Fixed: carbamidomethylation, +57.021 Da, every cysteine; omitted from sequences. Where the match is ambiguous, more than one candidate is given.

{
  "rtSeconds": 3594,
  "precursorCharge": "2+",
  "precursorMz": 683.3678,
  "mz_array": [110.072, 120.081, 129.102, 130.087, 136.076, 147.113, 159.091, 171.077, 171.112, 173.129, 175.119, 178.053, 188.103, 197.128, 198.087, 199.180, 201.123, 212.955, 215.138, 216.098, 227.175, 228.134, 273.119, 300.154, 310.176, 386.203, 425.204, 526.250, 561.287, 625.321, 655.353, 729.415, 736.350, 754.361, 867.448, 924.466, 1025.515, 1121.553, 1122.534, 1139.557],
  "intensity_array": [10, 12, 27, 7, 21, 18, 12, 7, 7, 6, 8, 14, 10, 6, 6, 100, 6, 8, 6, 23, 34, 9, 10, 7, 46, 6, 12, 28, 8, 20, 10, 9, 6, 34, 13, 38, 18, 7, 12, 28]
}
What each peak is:
y1 +K: 147.113
y2 +Y: 310.176
y3 +D: 425.204
y4 +T: 526.250
y5 +V: 625.321
y6 +E: 754.361
y7 +I: 867.448
y8 +G: 924.466
y9 +T: 1025.515
y10 +N: 1139.557
b2 +LL: 227.175
y1-H2O: 129.102
y1-NH3: 130.087
y6-H2O: 736.350
y10-H2O: 1121.553
y10-NH3: 1122.534
a2: 199.180
internal-GI: 171.112
internal-VT-CO: 173.129
internal-NT-CO: 188.103
internal-NT-H2O: 198.087
internal-VT: 201.123
internal-NT: 216.098
internal-LN: 228.134
internal-NTG: 273.119
internal-GIE: 300.154
internal-LNTG: 386.203
immonium Y: 136.076
Putative IDs:
  LLNTGIEVTDYK, 0.99
Formula: C61H100N14O21
Error: +1.7 ppm
Intensity explained: 84%
Bond coverage: 10 of 11
Residues the ladder does not order: none

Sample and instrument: Organism(s): Dreissena polymorpha. The digesting enzyme was trypsin. The peptides were measured on Q Exactive HF.